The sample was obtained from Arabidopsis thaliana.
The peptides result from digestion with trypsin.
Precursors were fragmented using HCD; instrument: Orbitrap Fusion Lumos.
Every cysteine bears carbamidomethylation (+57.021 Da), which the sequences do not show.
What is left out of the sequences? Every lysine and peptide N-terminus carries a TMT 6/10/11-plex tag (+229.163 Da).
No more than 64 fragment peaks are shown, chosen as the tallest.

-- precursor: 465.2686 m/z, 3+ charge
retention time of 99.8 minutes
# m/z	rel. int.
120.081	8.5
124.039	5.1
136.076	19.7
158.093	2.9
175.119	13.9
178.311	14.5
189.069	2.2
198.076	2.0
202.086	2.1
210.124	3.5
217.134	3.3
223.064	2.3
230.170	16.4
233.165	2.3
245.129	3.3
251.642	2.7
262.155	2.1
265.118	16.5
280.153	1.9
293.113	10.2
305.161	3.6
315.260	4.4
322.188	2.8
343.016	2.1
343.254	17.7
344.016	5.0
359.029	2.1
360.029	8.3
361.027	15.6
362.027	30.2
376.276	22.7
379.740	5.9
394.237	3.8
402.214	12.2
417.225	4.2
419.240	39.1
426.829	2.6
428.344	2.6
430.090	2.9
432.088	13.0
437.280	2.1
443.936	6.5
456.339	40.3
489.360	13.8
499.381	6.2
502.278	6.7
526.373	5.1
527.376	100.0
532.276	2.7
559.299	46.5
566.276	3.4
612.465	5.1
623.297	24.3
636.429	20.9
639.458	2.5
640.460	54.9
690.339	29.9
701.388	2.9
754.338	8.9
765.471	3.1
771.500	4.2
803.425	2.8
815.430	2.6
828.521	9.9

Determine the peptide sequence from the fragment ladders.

Precursor m/z 465.2686, charge 3+, neutral mass 1392.784 Da.

The y-ion series, read from the C-terminus, with a start of 19.018 (water plus a proton):
y1 175.119: +156.101 = R
y2 322.188: +147.069 = F
y3 419.240: +97.052 = P
y4 566.276: +147.036 = M(+15.99)
y5 623.297: +57.021 = G
y6 754.338: +131.041 = M
Last y -> MH+ (whole peptide): 639.45 = a stretch that the mass alone does not identify

b series | from N-terminus | start H+ (1.007):
b1 343.254: +342.247 = L/I with the terminal +229.16
b2 456.339: +113.085 = L/I
b3 527.376: +71.037 = A
b4 640.460: +113.084 = L/I
b5 771.500: +131.040 = M
b6 828.521: +57.021 = G

Matched peptide: LLALMGM[Oxidation]PFR. Calculated mass: 1392.782 Da. The steps do not tell L from I, so the letters chosen there are not shown by the ladders.

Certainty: near certain
Assigned peaks:
- 120.081: imm(F)
- 158.093: y1-NH3+
- 175.119: y1+
- 189.069: int(MG)
- 210.124: y3++
- 217.134: int(PF-CO)
- 230.170: whole tag
- 245.129: int(PF)
- 305.161: y2-NH3+
- 315.260: a1+
- 322.188: y2+
- 343.254: b1+
- 402.214: y3-NH3+
- 419.240: y3+
- 428.344: a2+
- 443.936: prec-CH4SO+++
- 456.339: b2+
- 499.381: a3+
- 502.278: y4-CH4SO+
- 527.376: b3+
- 559.299: y5-CH4SO+
- 566.276: y4+
- 612.465: a4+
- 623.297: y5+
- 640.460: b4+
- 690.339: y6-CH4SO+
- 754.338: y6+
- 771.500: b5+
- 803.425: y7-CH4SO+
- 828.521: b6+